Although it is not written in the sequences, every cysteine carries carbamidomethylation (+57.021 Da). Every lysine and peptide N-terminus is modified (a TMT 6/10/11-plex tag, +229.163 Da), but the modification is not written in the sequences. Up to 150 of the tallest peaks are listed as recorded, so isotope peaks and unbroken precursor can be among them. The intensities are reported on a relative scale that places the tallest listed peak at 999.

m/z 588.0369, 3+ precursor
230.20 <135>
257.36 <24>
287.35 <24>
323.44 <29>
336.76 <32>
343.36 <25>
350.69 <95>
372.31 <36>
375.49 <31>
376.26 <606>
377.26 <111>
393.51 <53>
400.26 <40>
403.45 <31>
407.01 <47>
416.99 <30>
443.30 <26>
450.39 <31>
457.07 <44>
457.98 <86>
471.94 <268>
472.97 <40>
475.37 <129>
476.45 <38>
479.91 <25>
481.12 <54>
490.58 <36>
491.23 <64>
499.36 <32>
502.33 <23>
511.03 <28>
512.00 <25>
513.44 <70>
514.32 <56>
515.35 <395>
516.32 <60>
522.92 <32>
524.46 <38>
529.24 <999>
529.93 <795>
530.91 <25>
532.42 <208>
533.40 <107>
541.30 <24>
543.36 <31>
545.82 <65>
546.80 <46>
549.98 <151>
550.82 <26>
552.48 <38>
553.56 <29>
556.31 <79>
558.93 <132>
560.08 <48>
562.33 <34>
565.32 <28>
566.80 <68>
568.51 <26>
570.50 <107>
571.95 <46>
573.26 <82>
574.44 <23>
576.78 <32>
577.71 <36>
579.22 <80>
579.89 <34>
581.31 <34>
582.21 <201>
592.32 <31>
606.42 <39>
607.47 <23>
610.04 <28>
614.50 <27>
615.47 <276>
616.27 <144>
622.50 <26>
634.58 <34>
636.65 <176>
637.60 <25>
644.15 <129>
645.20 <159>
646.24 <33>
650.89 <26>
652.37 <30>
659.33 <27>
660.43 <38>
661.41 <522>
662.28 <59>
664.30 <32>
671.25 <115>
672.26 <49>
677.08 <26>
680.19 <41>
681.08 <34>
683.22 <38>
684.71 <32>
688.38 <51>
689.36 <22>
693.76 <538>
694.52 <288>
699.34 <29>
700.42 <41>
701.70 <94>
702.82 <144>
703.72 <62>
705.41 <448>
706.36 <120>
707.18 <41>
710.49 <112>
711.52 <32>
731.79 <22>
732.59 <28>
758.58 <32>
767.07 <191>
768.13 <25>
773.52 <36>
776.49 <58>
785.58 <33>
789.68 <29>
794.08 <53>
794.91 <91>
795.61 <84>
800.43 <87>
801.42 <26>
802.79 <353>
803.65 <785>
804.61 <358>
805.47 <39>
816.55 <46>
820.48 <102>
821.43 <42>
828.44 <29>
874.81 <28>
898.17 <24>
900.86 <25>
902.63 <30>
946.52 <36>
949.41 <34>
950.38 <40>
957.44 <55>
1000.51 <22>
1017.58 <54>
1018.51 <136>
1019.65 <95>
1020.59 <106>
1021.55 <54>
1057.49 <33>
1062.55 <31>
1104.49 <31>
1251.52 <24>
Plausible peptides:
  LKIEDITDK (99%)
Chemical formula: C71[13C]12H143N14[15N]3O23 | Monoisotopic mass: 1761.0856 Da | Precursor error: +1.8 ppm | Intensity explained: 30% | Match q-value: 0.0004 | Species: Homo sapiens | Measured neutral mass: 1761.089 Da
Peak identities:
* 343.36 = b1
* 350.69 = b2²⁺
* 376.26 = y1
* 377.26 = y1 13C
* 471.94 = b4²⁺
* 475.37 = y6²⁺
* 491.23 = y2
* 529.24 = b5²⁺
* 582.21 = prec-H2O³⁺
* 592.32 = y3
* 636.65 = b7²⁺
* 693.76 = b8²⁺
* 700.42 = b2
* 705.41 = y4
* 706.36 = y4 13C
* 710.49 = y8²⁺
* 795.61 = b3-H2O
* 820.48 = y5
* 821.43 = y5 13C
* 949.41 = y6
* 1062.55 = y7

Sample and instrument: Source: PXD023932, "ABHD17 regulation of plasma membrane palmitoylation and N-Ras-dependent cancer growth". The sample derives from Homo sapiens. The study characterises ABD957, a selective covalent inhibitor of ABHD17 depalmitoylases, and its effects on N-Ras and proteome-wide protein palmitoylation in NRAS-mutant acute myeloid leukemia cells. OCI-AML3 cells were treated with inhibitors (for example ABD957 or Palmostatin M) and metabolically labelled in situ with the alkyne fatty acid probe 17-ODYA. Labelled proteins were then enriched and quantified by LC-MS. The sample: strain: OCI-AML3; material: cells. The digestion used trypsin. The experiment used CID for fragmentation. Fragment tolerance: 0.5 m/z.